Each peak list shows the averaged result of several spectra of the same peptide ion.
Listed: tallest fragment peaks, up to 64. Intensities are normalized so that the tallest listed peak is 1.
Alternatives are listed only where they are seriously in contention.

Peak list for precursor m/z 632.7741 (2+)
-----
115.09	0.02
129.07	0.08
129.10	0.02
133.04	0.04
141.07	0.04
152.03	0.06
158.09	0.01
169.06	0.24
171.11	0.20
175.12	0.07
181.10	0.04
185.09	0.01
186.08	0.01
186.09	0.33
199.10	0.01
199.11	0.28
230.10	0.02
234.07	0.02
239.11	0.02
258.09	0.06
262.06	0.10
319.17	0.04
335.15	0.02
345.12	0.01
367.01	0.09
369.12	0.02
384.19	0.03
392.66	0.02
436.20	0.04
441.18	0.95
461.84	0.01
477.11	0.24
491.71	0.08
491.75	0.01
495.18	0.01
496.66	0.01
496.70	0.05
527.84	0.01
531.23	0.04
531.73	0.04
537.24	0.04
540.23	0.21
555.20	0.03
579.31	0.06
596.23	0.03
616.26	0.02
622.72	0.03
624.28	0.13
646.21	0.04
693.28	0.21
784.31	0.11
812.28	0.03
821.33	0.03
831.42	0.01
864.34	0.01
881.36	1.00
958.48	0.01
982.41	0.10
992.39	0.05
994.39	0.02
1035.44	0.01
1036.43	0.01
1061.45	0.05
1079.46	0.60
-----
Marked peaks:
  175.12 y1 +R
  335.15 y2 +C[+57.0215]
  436.20 y3 +T
  537.24 y4 +T
  624.28 y5 +S
  784.31 y6 +C[+57.0215]
  392.66 y6^2
  881.36 y7 +P
  441.18 y7^2
  982.41 y8 +T
  491.71 y8^2
  1079.46 y9 +P
  540.23 y9^2
  186.09 b2 +GQ
  384.19 b4 +PT
  864.34 y7-17
  1061.45 y9-18
  531.23 y9-18^2
  169.06 b2-17
  158.09 a2
  171.11 internal PT-28
  181.10 internal PT-18
  199.11 internal PT
  230.10 internal PC[+57.0215]-28
  258.09 internal PC[+57.0215]
  345.12 internal PC[+57.0215]S
  133.04 imm(C(cam))
  531.73 y9-18^2 isotope
Peptide candidates:
1) GQPTPC[+57.0215]STTC[+57.0215]R (firm)
Mods: carbamidomethylation on C6 and carbamidomethylation on C10; Bonds covered: 9 of 10; Residues the ladder does not order: G1-Q2

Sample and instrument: Organism(s): Homo sapiens. How were the ions fragmented? By HCD.